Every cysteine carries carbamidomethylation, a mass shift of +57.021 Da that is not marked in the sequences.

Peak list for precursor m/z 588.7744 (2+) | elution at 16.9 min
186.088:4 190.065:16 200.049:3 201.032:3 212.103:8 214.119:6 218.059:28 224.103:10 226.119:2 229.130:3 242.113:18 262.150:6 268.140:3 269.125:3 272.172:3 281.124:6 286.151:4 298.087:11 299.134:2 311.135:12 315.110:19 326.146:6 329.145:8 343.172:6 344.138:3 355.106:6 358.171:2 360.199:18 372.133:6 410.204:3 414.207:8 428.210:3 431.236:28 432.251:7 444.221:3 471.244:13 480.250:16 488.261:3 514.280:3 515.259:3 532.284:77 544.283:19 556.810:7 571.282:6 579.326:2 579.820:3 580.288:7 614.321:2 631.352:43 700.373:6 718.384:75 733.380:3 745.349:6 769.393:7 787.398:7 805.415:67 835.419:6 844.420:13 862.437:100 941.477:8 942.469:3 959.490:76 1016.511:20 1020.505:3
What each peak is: {"186.09": "int(GQ)", "190.07": "a2", "200.05": "b2-H2O", "212.10": "int(GPG)", "218.06": "b2", "224.10": "int(PGS-H2O)", "242.11": "int(PGS)", "286.15": "y2-NH3", "299.13": "int(GPGS)", "315.11": "b3", "329.15": "int(PGSS)", "343.17": "y3-NH3", "344.14": "a4", "358.17": "int(TAGQ)", "360.20": "y3", "372.13": "b4", "414.21": "y4-NH3", "431.24": "y4", "471.24": "y10-H2O(2+)", "480.25": "y10(2+)", "515.26": "y5-NH3", "532.28": "y5", "614.32": "y6-NH3", "631.35": "y6", "700.37": "y7-H2O", "718.38": "y7", "787.40": "y8-H2O", "805.42": "y8", "844.42": "y9-H2O", "862.44": "y9", "941.48": "y10-H2O", "942.47": "y10-NH3", "959.49": "y10", "1016.51": "y11"}
Best candidate: CGPGSSVTAGQR, 0.99
Modifications: only the fixed ones | Error: -0.9 ppm | Intensity explained: 82% | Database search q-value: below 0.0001 | Order not fixed by the main ion series: G10-R12

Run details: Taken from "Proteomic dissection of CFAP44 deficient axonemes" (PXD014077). The biological source of the sample is Leishmania mexicana MHOM/GT/2001/U1103. Protein cleavage by trypsin. The peptide ions were fragmented by HCD; the mass spectrometer was Q Exactive.